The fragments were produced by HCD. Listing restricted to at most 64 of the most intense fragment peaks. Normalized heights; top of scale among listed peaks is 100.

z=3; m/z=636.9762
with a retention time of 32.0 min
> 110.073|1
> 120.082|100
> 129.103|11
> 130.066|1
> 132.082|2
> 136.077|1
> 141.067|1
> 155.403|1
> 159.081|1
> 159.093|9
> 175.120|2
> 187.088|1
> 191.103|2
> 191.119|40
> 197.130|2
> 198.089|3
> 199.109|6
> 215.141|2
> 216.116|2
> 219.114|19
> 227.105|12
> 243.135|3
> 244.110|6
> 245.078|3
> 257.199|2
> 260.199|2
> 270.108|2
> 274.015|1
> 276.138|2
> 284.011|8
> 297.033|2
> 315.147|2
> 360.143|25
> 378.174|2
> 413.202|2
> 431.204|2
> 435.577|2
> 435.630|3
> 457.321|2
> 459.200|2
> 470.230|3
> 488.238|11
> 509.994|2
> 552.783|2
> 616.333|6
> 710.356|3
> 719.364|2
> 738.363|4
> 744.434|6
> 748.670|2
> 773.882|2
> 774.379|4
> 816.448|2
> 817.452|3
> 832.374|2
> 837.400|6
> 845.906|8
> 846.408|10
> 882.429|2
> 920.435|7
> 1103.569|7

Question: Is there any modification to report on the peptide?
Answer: No, nothing to report.

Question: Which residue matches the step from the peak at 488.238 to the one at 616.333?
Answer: Spacing 128.095 -> lysine (K), residue mass 128.095.

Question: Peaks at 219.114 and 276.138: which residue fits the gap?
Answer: Gap of 57.024 observed, consistent with residue mass 57.021 for glycine (G).

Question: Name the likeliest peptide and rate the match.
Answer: FAGSAGWEGTESLKKPED
Confidence in the match: high, 99%
Alternatives: nothing close

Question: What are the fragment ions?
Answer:
- imm. F, 120.082
- a2, 191.119
- y3, 360.143
- b2, 219.114
- int PE, 227.105
- y4, 488.238
- y16++ isotope, 846.408
- imm. W, 159.093
- y16++, 845.906
- y10, 1103.569
- int PE-CO, 199.109
- int GW, 244.110
- y5, 616.333
- y16-NH3++, 837.400
- y14++ isotope, 774.379
- y13++, 738.363
- y2-H2O, 245.078
- y4-H2O, 470.230
- int GW-CO, 216.116
- y7, 816.448
- y14++, 773.882
- b3, 276.138
- int KK, 257.199
- int AGW, 315.147

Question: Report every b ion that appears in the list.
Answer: b2 and b3.

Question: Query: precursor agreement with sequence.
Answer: The m/z calculates to 636.9707, so the error is +8.7 ppm.